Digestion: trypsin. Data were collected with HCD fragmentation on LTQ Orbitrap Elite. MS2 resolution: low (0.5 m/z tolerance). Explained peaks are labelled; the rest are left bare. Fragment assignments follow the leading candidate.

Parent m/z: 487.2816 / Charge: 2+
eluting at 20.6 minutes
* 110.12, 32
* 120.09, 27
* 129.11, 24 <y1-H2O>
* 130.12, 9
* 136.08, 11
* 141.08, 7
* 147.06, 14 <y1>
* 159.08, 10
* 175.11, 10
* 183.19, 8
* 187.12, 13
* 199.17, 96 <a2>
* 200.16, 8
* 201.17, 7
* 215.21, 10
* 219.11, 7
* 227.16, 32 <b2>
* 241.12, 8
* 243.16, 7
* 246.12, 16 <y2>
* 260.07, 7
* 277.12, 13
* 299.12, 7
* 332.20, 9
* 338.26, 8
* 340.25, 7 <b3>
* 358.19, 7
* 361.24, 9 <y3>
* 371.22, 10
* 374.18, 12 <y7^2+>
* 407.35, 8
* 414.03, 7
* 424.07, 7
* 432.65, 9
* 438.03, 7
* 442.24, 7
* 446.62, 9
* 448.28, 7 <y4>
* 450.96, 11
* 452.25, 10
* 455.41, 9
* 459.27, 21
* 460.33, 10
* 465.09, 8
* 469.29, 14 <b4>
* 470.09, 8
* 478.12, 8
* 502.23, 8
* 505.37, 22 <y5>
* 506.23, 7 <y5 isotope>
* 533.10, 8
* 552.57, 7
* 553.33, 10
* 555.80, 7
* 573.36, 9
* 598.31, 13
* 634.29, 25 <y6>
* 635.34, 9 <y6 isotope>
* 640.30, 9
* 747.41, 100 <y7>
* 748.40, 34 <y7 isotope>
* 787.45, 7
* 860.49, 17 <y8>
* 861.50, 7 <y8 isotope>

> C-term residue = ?
It is lysine (K).

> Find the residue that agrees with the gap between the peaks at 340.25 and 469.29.
Subtraction gives 129.04, which matches the residue mass of glutamate (E) (129.04).

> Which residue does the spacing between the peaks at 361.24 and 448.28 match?
The difference is 87.04, which corresponds to serine (S), residue mass 87.03.

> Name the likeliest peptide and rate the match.
IILEGSDVK, firm, 99%

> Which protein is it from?
Protein translocase subunit SecD (secD, B8I6M6, Ruminiclostridium cellulolyticum), residues 146 to 154.